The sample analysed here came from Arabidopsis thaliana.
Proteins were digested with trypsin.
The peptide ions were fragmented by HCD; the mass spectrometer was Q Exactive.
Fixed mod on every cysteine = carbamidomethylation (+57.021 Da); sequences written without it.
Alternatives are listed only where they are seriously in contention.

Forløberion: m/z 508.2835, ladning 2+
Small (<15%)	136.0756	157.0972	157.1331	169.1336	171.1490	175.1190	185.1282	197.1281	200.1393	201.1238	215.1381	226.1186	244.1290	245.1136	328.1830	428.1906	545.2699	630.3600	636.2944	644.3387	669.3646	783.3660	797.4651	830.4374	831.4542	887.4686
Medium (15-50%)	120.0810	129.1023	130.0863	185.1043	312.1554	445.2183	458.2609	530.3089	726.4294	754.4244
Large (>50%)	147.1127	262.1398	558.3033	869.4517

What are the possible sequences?
1. (fo)-RPYIPVDK - 0.90

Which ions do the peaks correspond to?
y1 at 147.1127, y2 at 262.1398, y4 at 458.2609, y7 at 831.4542, b1 at 185.1043, b3 at 445.2183, b4 at 558.3033, b5++ at 328.1830, b6 at 754.4244, b7 at 869.4517, y1-H2O at 129.1023, y1-NH3 at 130.0863, y2-H2O at 244.1290, y2-NH3 at 245.1136, b3-NH3 at 428.1906, a4 at 530.3089, a6 at 726.4294, internal-PV-CO at 169.1336, internal-PV at 197.1281, internal-PVD at 312.1554, imm Y at 136.0756

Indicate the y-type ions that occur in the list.
y1, y2, y4 and y7.

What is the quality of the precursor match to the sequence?
The calculated m/z comes out at 508.2822, for an error of +2.6 ppm.

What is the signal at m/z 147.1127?
Ion y1 is the peak at m/z 147.1127: the last residue (K), charge 1+.

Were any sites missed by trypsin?
It has none.